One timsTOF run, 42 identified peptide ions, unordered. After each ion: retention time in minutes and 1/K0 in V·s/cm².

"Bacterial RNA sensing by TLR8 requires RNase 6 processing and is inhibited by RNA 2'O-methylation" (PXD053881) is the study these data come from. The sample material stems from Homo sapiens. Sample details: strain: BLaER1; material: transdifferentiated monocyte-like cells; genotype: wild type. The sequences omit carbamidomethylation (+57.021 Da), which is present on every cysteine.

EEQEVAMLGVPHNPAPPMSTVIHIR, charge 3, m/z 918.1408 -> 1/K0 1.026, RT 71.9 min
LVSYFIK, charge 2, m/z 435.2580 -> 1/K0 0.789, RT 48.2 min
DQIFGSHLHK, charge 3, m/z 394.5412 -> 1/K0 0.690, RT 18.0 min
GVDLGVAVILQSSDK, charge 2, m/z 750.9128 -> 1/K0 1.018, RT 75.0 min
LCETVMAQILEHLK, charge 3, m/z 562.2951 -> 1/K0 0.859, RT 85.0 min
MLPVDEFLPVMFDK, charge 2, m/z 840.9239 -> 1/K0 1.070, RT 92.0 min
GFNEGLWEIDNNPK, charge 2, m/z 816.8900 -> 1/K0 1.050, RT 67.1 min
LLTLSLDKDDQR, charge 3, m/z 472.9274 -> 1/K0 0.769, RT 45.1 min
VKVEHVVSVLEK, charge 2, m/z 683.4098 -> 1/K0 0.994, RT 30.0 min
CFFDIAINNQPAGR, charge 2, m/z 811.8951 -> 1/K0 1.039, RT 72.2 min
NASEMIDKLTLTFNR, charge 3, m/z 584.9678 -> 1/K0 0.835, RT 74.4 min
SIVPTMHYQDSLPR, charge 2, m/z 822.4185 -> 1/K0 1.068, RT 53.2 min
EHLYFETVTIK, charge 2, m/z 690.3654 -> 1/K0 0.964, RT 54.6 min
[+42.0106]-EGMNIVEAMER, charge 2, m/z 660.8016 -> 1/K0 0.941, RT 74.2 min
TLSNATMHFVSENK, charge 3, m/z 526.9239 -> 1/K0 0.801, RT 34.9 min
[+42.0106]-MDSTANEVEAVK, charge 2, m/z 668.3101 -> 1/K0 0.953, RT 36.7 min
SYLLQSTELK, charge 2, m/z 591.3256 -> 1/K0 0.926, RT 47.2 min
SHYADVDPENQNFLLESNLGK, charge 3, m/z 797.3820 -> 1/K0 0.925, RT 66.2 min
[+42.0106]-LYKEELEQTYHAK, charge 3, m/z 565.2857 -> 1/K0 0.860, RT 37.7 min
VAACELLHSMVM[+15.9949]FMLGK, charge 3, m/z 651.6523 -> 1/K0 0.833, RT 93.3 min
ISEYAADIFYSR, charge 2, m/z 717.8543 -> 1/K0 1.005, RT 65.6 min
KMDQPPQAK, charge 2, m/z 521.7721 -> 1/K0 0.820, RT 4.2 min
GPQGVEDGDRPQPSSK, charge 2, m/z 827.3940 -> 1/K0 1.054, RT 7.8 min
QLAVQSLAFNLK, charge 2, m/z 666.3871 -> 1/K0 0.965, RT 73.1 min
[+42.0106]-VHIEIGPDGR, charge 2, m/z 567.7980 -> 1/K0 0.866, RT 51.3 min
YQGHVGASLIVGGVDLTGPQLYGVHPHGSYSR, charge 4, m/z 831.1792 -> 1/K0 0.997, RT 69.1 min
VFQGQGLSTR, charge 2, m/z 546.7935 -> 1/K0 0.862, RT 20.2 min
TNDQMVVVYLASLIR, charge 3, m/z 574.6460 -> 1/K0 0.861, RT 93.2 min
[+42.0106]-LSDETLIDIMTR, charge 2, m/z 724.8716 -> 1/K0 1.000, RT 87.0 min
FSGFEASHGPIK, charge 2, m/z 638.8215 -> 1/K0 0.955, RT 29.4 min
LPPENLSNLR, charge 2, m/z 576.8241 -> 1/K0 0.888, RT 41.4 min
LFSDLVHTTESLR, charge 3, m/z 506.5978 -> 1/K0 0.815, RT 64.9 min
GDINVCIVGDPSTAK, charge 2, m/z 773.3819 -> 1/K0 1.018, RT 50.3 min
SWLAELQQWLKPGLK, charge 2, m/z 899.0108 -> 1/K0 1.161, RT 90.5 min
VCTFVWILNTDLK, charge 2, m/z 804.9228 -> 1/K0 1.071, RT 87.6 min
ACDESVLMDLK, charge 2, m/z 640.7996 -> 1/K0 0.961, RT 56.0 min
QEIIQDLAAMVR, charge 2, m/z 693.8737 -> 1/K0 0.945, RT 83.4 min
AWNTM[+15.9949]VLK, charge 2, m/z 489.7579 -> 1/K0 0.810, RT 34.7 min
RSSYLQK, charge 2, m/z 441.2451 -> 1/K0 0.777, RT 6.4 min
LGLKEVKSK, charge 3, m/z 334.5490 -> 1/K0 0.696, RT 31.2 min
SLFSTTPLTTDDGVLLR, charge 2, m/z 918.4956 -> 1/K0 1.131, RT 82.8 min
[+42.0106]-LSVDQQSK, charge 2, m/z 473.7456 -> 1/K0 0.843, RT 23.9 min